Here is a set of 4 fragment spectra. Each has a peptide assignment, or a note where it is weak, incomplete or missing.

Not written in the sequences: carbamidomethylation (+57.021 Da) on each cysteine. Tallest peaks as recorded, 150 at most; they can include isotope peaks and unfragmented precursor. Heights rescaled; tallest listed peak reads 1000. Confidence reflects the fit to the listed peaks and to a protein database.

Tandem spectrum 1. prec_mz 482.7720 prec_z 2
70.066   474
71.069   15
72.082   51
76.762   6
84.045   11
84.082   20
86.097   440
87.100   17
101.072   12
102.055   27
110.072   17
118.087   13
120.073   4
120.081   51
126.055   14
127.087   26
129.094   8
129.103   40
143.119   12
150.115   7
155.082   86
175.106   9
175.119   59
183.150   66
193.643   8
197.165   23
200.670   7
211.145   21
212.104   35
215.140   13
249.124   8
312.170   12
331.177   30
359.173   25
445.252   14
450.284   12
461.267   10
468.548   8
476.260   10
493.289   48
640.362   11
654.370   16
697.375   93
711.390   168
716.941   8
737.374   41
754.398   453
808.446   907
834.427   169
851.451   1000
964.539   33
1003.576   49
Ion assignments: immonium P 70.066, immonium P 13C 71.069, immonium L/I 86.097, immonium L/I 13C 87.100, immonium F 120.081, internal PG-CO 127.087, internal PG 155.082, y1+ 175.119, a2+ 183.150, b2+ 211.145, internal PGG 212.104, y4-NH3++ 312.170, internal PGGF 359.173, y3-NH3+ 476.260, y3+ 493.289, y4+ 640.362, y5+ 697.375, y6-NH3+ 737.374, y6+ 754.398, y7-NH3+ 834.427, y7+ 851.451, precursor+ 964.539
Ranked matches:
- IPGGFFK(+43.01)R - high, 90%
Modifications: carbamylation on K7
Precursor mass error: +0.4 ppm
Share of listed intensity explained: 68%
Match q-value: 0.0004
Protein match: Polyribonucleotide nucleotidyltransferase (pnp, Q9HV59)
Protein positions: 72-79
Measured neutral mass: 963.529 Da

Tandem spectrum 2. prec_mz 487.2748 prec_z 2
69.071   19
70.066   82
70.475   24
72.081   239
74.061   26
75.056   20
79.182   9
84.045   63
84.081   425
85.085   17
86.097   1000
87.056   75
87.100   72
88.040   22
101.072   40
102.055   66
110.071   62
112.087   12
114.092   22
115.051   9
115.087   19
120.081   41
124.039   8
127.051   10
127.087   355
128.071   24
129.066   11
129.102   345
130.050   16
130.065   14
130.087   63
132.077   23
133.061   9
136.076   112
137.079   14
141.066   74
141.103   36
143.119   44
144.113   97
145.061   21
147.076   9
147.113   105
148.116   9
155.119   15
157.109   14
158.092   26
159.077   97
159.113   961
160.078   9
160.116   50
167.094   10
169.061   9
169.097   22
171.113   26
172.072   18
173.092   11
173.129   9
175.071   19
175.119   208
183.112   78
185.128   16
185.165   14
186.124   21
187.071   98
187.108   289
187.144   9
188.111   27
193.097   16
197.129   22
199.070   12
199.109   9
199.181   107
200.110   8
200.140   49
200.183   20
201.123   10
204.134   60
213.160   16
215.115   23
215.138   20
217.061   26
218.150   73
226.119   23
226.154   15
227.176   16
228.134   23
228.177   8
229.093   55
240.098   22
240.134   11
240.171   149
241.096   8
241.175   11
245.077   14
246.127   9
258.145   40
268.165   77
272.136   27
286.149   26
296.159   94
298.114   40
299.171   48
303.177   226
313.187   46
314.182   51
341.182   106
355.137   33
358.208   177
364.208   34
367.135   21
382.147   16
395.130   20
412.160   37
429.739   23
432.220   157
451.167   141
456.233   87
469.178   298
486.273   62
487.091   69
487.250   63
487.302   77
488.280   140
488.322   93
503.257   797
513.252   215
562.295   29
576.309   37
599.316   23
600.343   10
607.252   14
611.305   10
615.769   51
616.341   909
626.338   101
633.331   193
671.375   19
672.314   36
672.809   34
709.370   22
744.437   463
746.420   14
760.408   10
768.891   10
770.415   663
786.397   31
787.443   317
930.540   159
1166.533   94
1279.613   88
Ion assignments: immonium V 72.081, immonium E-H2O 84.045, immonium L/I 86.097, immonium L/I 13C 87.100, immonium Q 101.072, immonium E 102.055, immonium R-NH3 112.087, y1-H2O+ 157.109, y1-NH3+ 158.092, a2+ 159.113, a2+ 13C 160.116, b2-H2O+ 169.097, y1+ 175.119, internal LA 185.128, b2+ 187.108, b2+ 13C 188.111, y2-NH3+ 286.149, y2+ 303.177, b3-NH3+ 341.182, b3+ 358.208, y3+ 432.220, y4+ 503.257, y5-NH3+ 599.316, y5+ 616.341, b6+ 671.375, y6-NH3+ 770.415, y6+ 787.443
Ranked matches:
- SVK(+43.01)LAEQR - high, 90%
Modifications: carbamylation on K3
Precursor mass error: -0.2 ppm
Share of listed intensity explained: 49%
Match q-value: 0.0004
Protein match: Aromatic-amino-acid aminotransferase (phhC, P43336)
Protein positions: 50-57
Measured neutral mass: 972.535 Da

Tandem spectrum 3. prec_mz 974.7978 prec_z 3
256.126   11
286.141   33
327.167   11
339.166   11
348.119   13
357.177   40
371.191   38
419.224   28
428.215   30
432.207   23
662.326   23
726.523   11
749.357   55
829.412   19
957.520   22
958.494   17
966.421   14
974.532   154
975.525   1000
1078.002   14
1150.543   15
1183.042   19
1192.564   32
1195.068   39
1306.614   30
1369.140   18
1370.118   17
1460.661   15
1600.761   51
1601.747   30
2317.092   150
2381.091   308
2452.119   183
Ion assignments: internal ADV 286.141, internal ADVA 357.177, b4+ 371.191, y20++ 1078.002, y13+ 1306.614, y26++ 1369.140, y15+ 1600.761, y22-CH4SO+ 2317.092, y22+ 2381.091, y23+ 2452.119
Ranked matches:
- AIADVAPEGM(+15.99)NHVFFTGSGSEANDTVLR with an M+1 precursor - high, 90%
Modifications: oxidation on M10
Share of listed intensity explained: 35%
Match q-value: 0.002
Protein match: Putrescine--pyruvate aminotransferase (spuC, Q9I6J2)
Protein positions: 105-132
Measured neutral mass: 2921.372 Da (M+1 peak)

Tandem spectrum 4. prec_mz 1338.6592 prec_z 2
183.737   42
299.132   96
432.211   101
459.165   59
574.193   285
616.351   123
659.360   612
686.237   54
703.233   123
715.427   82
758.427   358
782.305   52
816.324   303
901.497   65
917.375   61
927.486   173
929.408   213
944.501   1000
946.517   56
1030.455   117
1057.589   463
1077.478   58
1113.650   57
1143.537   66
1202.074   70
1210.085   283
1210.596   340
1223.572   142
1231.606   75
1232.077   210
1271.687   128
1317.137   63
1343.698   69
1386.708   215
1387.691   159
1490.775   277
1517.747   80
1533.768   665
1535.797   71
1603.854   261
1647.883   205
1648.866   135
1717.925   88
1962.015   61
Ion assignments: internal PSNC 459.165, internal PSNCD 574.193, y5+ 659.360, internal PSNCDE 703.233, y6+ 758.427, b8+ 917.375, y7-NH3+ 927.486, y7+ 944.501, b9+ 1030.455, y8+ 1057.589, b10+ 1143.537, y20++ 1231.606, y10+ 1271.687, y11+ 1386.708, y12+ 1533.768
Ranked matches:
- LTPSNCDELLFDDVIWVNQAK(+43.01)R - low, 40%
- none of these - low, 60%
Measured neutral mass: 2675.304 Da

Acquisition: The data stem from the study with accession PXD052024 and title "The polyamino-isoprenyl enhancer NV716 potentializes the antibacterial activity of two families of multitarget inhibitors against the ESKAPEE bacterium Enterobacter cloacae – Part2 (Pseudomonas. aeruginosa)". Sample from Pseudomonas aeruginosa BWHPSA046. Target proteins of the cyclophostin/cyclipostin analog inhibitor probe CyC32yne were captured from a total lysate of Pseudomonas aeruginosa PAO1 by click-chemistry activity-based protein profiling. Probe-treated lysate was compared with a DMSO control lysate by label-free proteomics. Proteolysis was carried out with trypsin. The mass spectrometer was Q Exactive Plus. Note that fragments of known charge are reported as if singly charged.